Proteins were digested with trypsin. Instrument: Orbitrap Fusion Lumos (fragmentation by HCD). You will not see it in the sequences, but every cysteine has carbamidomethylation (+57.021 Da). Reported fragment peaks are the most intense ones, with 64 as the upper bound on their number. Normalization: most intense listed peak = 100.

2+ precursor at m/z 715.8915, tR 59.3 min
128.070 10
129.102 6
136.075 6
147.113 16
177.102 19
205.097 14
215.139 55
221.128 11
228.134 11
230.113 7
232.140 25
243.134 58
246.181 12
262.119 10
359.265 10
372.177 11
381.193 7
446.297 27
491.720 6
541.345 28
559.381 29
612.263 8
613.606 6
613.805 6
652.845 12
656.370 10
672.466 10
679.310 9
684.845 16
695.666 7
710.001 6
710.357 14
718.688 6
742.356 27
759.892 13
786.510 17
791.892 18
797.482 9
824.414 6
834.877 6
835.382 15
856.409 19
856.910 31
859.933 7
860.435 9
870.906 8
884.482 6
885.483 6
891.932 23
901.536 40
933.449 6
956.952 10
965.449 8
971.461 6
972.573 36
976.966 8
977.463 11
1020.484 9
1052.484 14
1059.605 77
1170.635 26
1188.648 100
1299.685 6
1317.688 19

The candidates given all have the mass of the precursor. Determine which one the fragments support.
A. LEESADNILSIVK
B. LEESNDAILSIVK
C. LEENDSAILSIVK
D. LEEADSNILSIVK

Select A (LEESADNILSIVK). b and y ion matches: 14 for A, 12 for B, 11 for C and 12 for D.

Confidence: confident, 99%
Peak assignments: y1-H2O = 129.10, y1 = 147.11, a2 = 215.14, int NI = 228.13, b2 = 243.13, y2 = 246.18, y3 = 359.27, b3 = 372.18, y4 = 446.30, y5 = 559.38, y6 = 672.47, y7 = 786.51, y8 = 901.54, y9 = 972.57, y10 = 1059.61, y11-H2O = 1170.64, y11 = 1188.65, y12-H2O = 1299.69, y12 = 1317.69